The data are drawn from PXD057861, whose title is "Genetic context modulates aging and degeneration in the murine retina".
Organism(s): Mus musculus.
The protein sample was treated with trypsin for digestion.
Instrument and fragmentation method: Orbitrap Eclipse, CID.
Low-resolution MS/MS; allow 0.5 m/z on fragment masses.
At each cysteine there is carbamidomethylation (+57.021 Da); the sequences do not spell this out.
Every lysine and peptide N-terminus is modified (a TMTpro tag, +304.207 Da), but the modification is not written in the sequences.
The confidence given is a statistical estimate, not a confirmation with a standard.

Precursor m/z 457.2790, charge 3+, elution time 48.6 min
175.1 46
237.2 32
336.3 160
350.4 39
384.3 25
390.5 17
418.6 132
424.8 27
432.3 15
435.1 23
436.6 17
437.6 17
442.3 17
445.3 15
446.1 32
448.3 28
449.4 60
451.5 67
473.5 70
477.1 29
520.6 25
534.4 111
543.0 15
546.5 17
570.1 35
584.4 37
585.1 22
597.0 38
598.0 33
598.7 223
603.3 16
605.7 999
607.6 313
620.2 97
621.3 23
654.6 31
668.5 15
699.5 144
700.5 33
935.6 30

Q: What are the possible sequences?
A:
* LPRPEGLQR - confident, 99%

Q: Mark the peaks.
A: b8++ at 598.7, b3++ at 336.3, y6 at 699.5, b1 at 418.6, b7++ at 534.4, y4 at 473.5, prec-H2O+++ at 451.5, b5++ at 449.4, y1 at 175.1, y6++ at 350.4, y6 M+1 at 700.5, y4++ at 237.2, b3-NH3 at 654.6, y8-NH3 at 935.6, y8++ at 477.1